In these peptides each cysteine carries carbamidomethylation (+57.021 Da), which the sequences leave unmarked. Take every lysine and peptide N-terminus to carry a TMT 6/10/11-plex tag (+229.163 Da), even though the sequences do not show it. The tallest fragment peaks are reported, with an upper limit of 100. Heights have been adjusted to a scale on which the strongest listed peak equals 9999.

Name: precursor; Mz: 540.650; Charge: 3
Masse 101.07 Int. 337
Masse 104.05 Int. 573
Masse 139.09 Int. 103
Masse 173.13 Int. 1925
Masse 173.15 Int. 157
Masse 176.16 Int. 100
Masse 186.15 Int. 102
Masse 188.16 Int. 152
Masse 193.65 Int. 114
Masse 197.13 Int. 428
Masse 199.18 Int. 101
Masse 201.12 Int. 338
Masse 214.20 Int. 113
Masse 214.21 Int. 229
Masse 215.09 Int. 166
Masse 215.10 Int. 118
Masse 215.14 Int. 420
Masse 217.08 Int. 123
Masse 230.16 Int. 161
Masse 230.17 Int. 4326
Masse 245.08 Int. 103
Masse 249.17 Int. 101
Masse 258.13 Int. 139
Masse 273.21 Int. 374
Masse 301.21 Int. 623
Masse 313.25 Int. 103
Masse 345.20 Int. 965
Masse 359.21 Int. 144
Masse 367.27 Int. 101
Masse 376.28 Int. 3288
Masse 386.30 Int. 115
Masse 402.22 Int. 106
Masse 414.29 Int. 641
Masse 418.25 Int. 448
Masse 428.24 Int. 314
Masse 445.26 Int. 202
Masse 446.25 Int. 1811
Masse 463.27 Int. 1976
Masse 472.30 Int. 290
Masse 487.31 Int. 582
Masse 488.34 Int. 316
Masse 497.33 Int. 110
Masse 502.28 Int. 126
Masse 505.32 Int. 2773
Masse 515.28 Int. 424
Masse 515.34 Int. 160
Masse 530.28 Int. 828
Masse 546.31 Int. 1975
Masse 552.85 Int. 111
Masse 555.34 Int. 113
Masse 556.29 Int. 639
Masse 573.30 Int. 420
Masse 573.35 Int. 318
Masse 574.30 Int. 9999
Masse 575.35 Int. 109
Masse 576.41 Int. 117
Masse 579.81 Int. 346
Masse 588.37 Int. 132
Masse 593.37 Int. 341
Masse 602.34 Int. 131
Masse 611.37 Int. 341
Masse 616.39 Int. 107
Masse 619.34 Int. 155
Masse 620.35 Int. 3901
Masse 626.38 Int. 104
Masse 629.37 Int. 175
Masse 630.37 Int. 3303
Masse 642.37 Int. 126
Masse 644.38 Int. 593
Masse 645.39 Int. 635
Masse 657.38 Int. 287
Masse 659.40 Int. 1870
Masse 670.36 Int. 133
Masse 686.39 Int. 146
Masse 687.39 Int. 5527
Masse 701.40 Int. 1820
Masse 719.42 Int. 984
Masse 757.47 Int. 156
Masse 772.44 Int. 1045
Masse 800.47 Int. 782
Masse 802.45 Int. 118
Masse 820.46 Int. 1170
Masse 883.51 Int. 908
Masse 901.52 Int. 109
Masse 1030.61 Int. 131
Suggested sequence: DTQLITVDEK
Estimated confidence: secure, 99%
Other possibilities: -
Calculated mass: 1618.9183 Da; Bonds covered: 9 of 9; Protein match: NADH dehydrogenase [ubiquinone] iron-sulfur protein 4, mitochondrial (Ndufs4, Q9CXZ1); Neutral mass: 1618.928 Da; Residues the ladder does not order: none
Assignments: 101.07 [immonium Q]; 173.13 [internal-TV-CO]; 197.13 [internal-IT-H2O]; 201.12 [internal-TV]; 215.10 [internal-VD]; 215.14 [internal-IT]; 217.08 [internal-DE-CO]; 230.17 [intact tag]; 245.08 [internal-DE]; 345.20 [b1]; 376.28 [y1]; 402.22 [y5-NH3²⁺]; 418.25 [a2]; 428.24 [b2-H2O]; 446.25 [b2]; 487.31 [y2-H2O]; 505.32 [y2]; 546.31 [a3]; 556.29 [b3-H2O]; 574.30 [b3]; 602.34 [y3-H2O]; 620.35 [y3]; 629.37 [y9-H2O²⁺]; 659.40 [a4]; 670.36 [b4-NH3]; 687.39 [b4]; 701.40 [y4-H2O]; 719.42 [y4]; 800.47 [b5]; 802.45 [y5-H2O]; 820.46 [y5]; 883.51 [b6-H2O]; 901.52 [b6]

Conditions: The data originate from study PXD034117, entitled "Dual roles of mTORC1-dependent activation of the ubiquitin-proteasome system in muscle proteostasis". The origin of the sample is Mus musculus. Experimental condition: material: skeletal muscle. Proteins were subjected to digestion with trypsin. MS instrument: Q Exactive HF.